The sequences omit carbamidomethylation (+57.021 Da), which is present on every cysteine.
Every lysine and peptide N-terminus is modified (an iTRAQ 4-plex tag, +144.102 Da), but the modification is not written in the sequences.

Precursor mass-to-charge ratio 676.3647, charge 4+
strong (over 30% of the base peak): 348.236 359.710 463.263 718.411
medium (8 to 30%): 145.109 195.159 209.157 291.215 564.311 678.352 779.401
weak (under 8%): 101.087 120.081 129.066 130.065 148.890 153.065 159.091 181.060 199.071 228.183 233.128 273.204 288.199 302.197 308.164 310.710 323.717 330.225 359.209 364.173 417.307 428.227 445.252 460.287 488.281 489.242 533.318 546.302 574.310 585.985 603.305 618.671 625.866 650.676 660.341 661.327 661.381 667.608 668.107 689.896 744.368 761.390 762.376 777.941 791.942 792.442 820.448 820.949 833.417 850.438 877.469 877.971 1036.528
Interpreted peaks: y1 291.215, y2 348.236, y3 463.263, y4 564.311, y5 678.352, y6 779.401, y7 850.438, b1 417.307, b1 2+ 209.157, b2 2+ 302.197, b3 718.411, b3 2+ 359.710, b6 2+ 625.866, b7 2+ 689.896, b9 2+ 791.942, b10 2+ 820.448, b11 2+ 877.469, y1-H2O 273.204, y2-H2O 330.225, y3-H2O 445.252, y4-H2O 546.302, y5-H2O 660.341, y5-NH3 661.327, y6-H2O 761.390, y6-NH3 762.376, y7-NH3 833.417, internal PYK 533.318, internal PYKQ 661.381, F immonium 120.081, W immonium 159.091, cleaved tag 145.109, b9 2+ isotope 792.442, b10 2+ isotope 820.949
Candidates:
#1 KWDPYKQGFGNVATNTDGK (confidence 0.99)
Chemical formula: C111[13C]12H188N30[15N]4O34; Calculated monoisotopic mass: 2701.4311 Da; Error: -0.5 ppm; Matched intensity: 82%; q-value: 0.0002; Protein: Fibrinogen beta chain (FGB, P02675); Species: Homo sapiens; Neutral mass: 2701.430 Da; Stretches of unproven order: P4-K6, G8-F9

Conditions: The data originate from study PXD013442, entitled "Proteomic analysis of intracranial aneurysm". The sample is from Homo sapiens. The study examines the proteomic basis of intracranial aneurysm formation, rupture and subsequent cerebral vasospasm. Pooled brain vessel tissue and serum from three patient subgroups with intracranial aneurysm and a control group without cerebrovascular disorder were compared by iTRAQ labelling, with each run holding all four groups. Sample conditions: material: brain vessel tissue; groups in itraq mix: control and three intracranial aneurysm subgroups (pooled). Proteolysis: trypsin. Which instrument and fragmentation? LTQ Orbitrap and HCD.